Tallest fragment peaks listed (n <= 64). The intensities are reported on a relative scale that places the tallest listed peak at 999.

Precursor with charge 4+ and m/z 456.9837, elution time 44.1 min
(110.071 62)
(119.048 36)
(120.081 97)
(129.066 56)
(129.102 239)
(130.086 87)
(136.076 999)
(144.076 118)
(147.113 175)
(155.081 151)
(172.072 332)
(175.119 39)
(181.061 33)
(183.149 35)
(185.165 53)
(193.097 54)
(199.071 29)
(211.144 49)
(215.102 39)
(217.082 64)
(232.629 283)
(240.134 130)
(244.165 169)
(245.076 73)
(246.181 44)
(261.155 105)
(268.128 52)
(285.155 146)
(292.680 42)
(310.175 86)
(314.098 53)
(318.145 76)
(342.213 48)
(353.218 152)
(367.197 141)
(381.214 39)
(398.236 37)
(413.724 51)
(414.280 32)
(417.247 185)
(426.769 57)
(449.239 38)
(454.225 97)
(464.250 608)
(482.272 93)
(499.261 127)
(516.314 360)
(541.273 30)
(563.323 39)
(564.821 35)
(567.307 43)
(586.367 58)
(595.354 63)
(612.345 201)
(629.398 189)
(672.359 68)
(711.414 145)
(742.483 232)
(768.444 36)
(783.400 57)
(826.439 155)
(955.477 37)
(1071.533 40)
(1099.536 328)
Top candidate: AGRVDLVDESGYVPGYK (99%)
Molecular formula: C81H125N21O27
Monoisotopic mass: 1823.9054 Da
Precursor error: +0.2 ppm
Cleavages seen: 13 of 16
Source protein: Tubulin polymerization-promoting protein (Tppp, Q7TQD2)
Position in protein: 189-205
Taxon: Mus musculus
Neutral mass: 1823.906 Da
Order taken from the database: A1-G2, R3-D5
Marked peaks: 136.076 immonium Y | 464.250 y4 | 1099.536 b11 | 232.629 y4^2 | 129.102 y1-H2O | 612.345 b6 | 147.113 y1 | 826.439 b8 | 155.081 internal-PG | 711.414 b7 | 367.197 y3 | 499.261 b5 | 130.086 y1-NH3 | 310.175 y2 | 318.145 internal-PGY | 245.076 internal-DE | 217.082 internal-ES | 783.400 y7 | 129.066 b2 | 413.724 b8^2 | 215.102 internal-VD | 563.323 y5 | 955.477 b9 | 199.071 internal-ES-H2O

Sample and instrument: Species listed for the study: Homo sapiens and Mus musculus. The study asks what sacsin, the protein lost in the neurodegenerative ataxia ARSACS, does in neurons. Endogenous sacsin was immunoprecipitated from SH-SY5Y cells differentiated into neurons, with SACS knockout cells as the negative control, to find its interactors. Label-free proteomics compared cerebella of 5-month-old Sacs knockout and wild-type mice (3 each, each injected twice). The sample: strain: C57BL/6; material: cerebellum; genotype: wild type; extract: whole tissue lysate (8 M urea); method: Orbitrap Exploris 480. Digestion protease: trypsin. Fragmentation method: HCD.